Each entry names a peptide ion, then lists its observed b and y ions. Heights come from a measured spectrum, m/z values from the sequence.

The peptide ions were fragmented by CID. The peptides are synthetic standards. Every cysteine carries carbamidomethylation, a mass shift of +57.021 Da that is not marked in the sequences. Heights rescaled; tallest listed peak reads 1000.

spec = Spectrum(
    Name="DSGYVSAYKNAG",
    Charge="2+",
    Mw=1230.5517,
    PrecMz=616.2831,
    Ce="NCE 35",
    m_z=np.array([260.0877, 261.1194, 355.6770, 389.2143, 405.2112, 423.1510, 486.7429, 515.2536, 522.2195, 543.2485, 552.2776, 558.7697, 578.7671, 609.2515, 623.3148, 680.2886, 710.3468, 809.4152, 843.3519, 971.4469, 972.4785, 1029.5000, 1085.4899]),
    i=np.array([30, 30, 30, 130, 20, 150, 40, 50, 340, 150, 220, 80, 1000, 10, 70, 100, 490, 270, 150, 130, 60, 30, 110]),
    ann=["b3+", "y3+", "y7++", "y4+", "y8++", "b4+", "y9++", "y10++", "b5+", "b10++", "y5+", "y11++", "b11++", "b6+", "y6+", "b7+", "y7+", "y8+", "b8+", "b9+", "y9+", "y10+", "b10+"]
)

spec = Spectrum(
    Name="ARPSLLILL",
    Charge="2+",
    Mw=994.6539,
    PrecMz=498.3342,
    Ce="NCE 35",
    m_z=np.array([228.1455, 245.1860, 358.2700, 376.2449, 432.7869, 471.3541, 525.3143, 638.3984, 751.4825, 768.5229, 864.5665]),
    i=np.array([20, 120, 20, 140, 1000, 10, 20, 50, 310, 50, 60]),
    ann=["b2+", "y2+", "y3+", "b7++", "b8++", "y4+", "b5+", "b6+", "b7+", "y7+", "b8+"]
)

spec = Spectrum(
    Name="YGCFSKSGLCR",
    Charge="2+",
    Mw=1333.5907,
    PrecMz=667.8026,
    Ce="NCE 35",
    m_z=np.array([221.0921, 335.1496, 381.1227, 404.2107, 415.6787, 448.2337, 477.7449, 500.7315, 505.2551, 528.1911, 557.7603, 580.7468, 586.2710, 592.2872, 615.2231, 720.3821, 743.3181, 807.4141, 830.3502, 887.3716, 954.4825, 1000.4557, 1114.5132, 1160.4863, 1171.5347]),
    i=np.array([20, 71, 388, 20, 20, 51, 92, 92, 367, 122, 500, 173, 449, 1000, 82, 398, 92, 816, 133, 51, 500, 61, 41, 102, 20]),
    ann=["b2+", "y2+", "b3+", "y7++", "b7++", "y3+", "y8++", "b9++", "y4+", "b4+", "y9++", "b10++", "y10++", "y5+", "b5+", "y6+", "b6+", "y7+", "b7+", "b8+", "y8+", "b9+", "y9+", "b10+", "y10+"]
)

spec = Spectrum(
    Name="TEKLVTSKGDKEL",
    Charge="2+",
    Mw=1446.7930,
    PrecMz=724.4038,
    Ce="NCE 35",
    m_z=np.array([231.0975, 359.1925, 389.2395, 444.2635, 472.2766, 472.7742, 488.7691, 504.2664, 530.2877, 545.3112, 561.2878, 571.3450, 594.3351, 609.3586, 658.8564, 672.3926, 673.8799, 689.3828, 759.4247, 776.4149, 877.4625, 887.5197, 944.5411, 976.5309, 1059.5681, 1089.6150, 1187.6631, 1217.7100]),
    i=np.array([20, 50, 110, 10, 320, 20, 20, 20, 20, 40, 100, 340, 430, 630, 1000, 110, 60, 80, 60, 220, 580, 120, 10, 480, 200, 330, 130, 40]),
    ann=["b2+", "b3+", "y3+", "b8++", "b4+", "b9++", "y9++", "y4+", "b10++", "y10++", "y5+", "b5+", "b11++", "y11++", "b12++", "b6+", "y12++", "y6+", "b7+", "y7+", "y8+", "b8+", "b9+", "y9+", "b10+", "y10+", "b11+", "y11+"]
)

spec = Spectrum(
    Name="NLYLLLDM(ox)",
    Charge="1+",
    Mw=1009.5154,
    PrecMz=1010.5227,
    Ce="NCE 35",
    m_z=np.array([391.1976, 394.1642, 504.2816, 507.2483, 617.3657, 620.3324, 730.4498, 783.3957, 845.4767, 896.4798]),
    i=np.array([380, 110, 420, 440, 910, 340, 1000, 290, 570, 60]),
    ann=["b3+", "y3+", "b4+", "y4+", "b5+", "y5+", "b6+", "y6+", "b7+", "y7+"]
)